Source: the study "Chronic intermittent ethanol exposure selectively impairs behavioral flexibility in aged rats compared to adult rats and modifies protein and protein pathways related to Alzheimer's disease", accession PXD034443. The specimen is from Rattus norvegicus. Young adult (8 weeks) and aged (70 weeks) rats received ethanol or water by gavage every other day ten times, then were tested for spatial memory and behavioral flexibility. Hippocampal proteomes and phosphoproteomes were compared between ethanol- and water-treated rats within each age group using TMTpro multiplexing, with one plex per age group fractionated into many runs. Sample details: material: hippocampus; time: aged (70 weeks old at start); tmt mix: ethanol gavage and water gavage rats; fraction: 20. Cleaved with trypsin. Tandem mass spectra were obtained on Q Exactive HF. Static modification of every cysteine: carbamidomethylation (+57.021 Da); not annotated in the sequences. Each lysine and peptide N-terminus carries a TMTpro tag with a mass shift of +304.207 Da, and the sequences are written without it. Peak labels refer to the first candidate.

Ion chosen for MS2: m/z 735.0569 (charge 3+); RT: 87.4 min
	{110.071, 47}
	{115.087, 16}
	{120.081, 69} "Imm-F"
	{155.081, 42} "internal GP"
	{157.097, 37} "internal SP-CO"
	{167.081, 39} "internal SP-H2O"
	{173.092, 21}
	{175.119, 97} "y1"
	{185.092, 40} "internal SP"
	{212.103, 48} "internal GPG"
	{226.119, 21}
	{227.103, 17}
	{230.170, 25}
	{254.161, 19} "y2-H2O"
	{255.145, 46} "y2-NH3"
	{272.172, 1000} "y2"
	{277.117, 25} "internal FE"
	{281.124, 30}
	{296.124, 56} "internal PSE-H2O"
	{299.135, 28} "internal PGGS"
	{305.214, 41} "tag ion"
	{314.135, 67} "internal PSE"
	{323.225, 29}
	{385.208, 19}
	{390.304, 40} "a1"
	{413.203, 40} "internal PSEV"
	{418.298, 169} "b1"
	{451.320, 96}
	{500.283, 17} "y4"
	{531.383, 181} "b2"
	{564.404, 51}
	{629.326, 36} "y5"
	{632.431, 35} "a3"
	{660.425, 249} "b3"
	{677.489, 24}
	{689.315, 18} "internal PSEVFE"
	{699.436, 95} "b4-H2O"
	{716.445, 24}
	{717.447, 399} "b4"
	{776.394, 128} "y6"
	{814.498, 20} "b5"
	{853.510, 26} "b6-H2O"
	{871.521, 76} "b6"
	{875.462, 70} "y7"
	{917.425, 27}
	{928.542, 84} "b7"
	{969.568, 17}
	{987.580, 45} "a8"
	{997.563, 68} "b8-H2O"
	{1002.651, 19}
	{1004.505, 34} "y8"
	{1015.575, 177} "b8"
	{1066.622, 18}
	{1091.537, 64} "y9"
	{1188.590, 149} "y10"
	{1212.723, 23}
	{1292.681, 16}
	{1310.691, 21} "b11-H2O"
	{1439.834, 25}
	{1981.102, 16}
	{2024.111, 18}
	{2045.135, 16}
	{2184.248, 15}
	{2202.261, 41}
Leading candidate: LLEGPGGSPSEVFEIDPR (confidence 99%)
Modifications: only the fixed ones | Chemical formula: C92[13C]7H156N22[15N]2O32 | Monoisotopic mass: 2202.1493 Da | Explained intensity: 85% | Bonds covered: 16 of 17 | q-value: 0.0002 | Protein match: Cadherin EGF LAG seven-pass G-type receptor 2 (Celsr2, A6HV01) | Location: 328-345 | Measured neutral mass: 2202.149 Da